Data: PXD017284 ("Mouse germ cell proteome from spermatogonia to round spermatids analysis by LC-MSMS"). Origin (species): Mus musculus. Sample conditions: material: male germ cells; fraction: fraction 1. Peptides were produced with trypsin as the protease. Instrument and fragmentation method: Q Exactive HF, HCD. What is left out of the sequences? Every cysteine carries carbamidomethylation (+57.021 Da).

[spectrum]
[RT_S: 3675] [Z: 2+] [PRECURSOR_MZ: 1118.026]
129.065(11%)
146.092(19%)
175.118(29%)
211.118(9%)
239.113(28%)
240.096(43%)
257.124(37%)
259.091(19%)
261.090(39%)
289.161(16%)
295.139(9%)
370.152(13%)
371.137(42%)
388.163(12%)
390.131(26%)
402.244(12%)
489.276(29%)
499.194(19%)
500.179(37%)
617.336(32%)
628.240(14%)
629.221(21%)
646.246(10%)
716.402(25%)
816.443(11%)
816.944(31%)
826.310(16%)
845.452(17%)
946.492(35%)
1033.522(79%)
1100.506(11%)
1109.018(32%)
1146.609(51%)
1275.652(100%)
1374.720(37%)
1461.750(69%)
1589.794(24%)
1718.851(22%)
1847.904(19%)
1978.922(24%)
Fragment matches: [(175.118, "y1 +R"), (289.161, "y2 +N"), (402.244, "y3 +L"), (489.276, "y4 +S"), (617.336, "y5 +Q"), (716.402, "y6 +V"), (845.452, "y7 +E"), (946.492, "y8 +T"), (1033.522, "y9 +S"), (1146.609, "y10 +L"), (1275.652, "y11 +E"), (1374.720, "y12 +V"), (1461.750, "y13 +S"), (1589.794, "y14 +Q"), (1718.851, "y15 +E"), (1847.904, "y16 +E"), (1978.922, "y17 +M"), (257.124, "b2 +QQ"), (388.163, "b3 +M"), (646.246, "b5 +EE"), (239.113, "b2-H2O"), (240.096, "b2-NH3"), (370.152, "b3-H2O"), (371.137, "b3-NH3"), (499.194, "b4-H2O"), (500.179, "b4-NH3"), (628.240, "b5-H2O"), (629.221, "b5-NH3"), (1109.018, "precursor-H2O^2+"), (259.091, "internal EE"), (261.090, "internal ME"), (390.131, "internal MEE")]
Rank 1: QQMEEQSVELSTEVQSLNR (99%)
Mods: none | Matched intensity: 90% | Cleavages seen: 17 of 18 | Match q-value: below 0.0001 | From protein: DNA repair protein RAD50 (Rad50, P70388) | Residues: 885-903 | Protein's organism: Mus musculus | Observed mass: 2234.037 Da | Order taken from the database: none